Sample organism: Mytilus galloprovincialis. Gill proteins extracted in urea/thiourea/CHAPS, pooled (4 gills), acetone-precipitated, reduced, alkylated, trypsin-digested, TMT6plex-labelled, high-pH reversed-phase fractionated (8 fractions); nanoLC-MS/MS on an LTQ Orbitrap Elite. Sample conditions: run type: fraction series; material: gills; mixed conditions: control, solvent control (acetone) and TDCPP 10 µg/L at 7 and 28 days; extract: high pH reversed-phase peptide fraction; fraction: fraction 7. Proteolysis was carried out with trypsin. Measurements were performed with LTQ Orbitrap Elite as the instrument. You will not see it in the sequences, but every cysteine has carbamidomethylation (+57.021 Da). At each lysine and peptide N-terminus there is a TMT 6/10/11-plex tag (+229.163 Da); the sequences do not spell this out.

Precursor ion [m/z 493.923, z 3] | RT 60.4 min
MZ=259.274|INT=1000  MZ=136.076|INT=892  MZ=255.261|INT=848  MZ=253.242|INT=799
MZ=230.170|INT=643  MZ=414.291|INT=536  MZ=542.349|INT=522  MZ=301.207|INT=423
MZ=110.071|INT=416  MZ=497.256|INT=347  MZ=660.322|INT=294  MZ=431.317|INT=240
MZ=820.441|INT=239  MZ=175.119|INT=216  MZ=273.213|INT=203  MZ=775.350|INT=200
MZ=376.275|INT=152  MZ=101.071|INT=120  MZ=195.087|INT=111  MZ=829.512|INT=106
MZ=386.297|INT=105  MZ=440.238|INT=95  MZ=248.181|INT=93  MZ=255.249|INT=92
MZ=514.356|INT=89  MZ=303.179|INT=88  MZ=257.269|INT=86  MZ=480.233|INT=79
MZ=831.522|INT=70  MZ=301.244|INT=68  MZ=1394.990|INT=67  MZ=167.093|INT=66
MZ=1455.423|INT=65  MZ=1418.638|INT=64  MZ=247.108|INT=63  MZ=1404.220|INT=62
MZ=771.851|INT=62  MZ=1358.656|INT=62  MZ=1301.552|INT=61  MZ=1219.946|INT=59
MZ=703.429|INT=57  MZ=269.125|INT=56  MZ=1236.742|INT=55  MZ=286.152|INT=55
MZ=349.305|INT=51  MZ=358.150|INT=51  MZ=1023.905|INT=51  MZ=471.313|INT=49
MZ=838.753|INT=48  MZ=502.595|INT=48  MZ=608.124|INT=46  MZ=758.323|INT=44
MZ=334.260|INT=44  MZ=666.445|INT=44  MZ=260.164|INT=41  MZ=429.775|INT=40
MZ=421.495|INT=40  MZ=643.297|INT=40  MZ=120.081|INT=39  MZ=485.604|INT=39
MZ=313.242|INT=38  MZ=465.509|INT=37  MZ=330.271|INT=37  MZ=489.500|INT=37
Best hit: ALQYDYGHQR
Conf.: firm
Molecular formula: C63[13C]4H99N18[15N]O19
Explained intensity: 54%
Bond coverage: 9 of 9
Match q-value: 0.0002
Ion assignments: y1 = 175.12 | y2 = 303.18 | y3 = 440.24 | y4 = 497.26 | y5 = 660.32 | y6 = 775.35 | b1 = 301.21 | b2 = 414.29 | b3 = 542.35 | b5 = 820.44 | y2-NH3 = 286.15 | y4-NH3 = 480.23 | y5-NH3 = 643.30 | y6-NH3 = 758.32 | a1 = 273.21 | a2 = 386.30 | a3 = 514.36 | GH-CO internal = 167.09 | GH internal = 195.09 | YGH internal = 358.15 | imm Q = 101.07 | imm H = 110.07 | imm Y = 136.08 | tag ion = 230.17